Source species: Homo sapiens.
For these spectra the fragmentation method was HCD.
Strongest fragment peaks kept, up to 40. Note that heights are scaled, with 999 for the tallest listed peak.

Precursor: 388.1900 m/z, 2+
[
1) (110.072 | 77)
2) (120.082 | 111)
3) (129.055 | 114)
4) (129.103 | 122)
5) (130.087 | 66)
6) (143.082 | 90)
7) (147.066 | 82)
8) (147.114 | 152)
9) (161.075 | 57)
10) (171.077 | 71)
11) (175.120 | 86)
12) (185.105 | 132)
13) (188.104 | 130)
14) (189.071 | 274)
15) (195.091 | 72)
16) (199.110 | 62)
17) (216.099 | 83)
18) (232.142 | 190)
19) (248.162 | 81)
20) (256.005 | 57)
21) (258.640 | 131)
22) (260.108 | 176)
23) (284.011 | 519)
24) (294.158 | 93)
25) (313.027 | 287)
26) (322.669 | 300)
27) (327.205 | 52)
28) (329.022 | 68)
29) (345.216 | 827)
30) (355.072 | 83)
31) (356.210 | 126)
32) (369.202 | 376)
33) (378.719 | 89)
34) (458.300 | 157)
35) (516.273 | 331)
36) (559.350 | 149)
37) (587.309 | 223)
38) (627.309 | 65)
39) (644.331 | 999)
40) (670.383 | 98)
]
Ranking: {"MGAFHGR": "almost certain, 99%"}
Modified residues: none | Molecular formula: C33H50N12O8S | Monoisotopic mass: 774.3595 Da | Error: +7.6 ppm | Intensity explained: 49% | Protein match: 4-aminobutyrate aminotransferase, mitochondrial (ABAT, P80404) | Organism: Homo sapiens | Neutral mass: 774.365 Da
Fragment annotation: imm(H) = 110.072, imm(F) = 120.082, a2 = 161.075, y1 = 175.120, b2 = 189.071, internal HG = 195.091, y2 = 232.142, y4++ = 258.640, b3 = 260.108, y5++ = 294.158, y6++ = 322.669, y3 = 369.202, y4 = 516.273, y5 = 587.309, y6-NH3 = 627.309, y6 = 644.331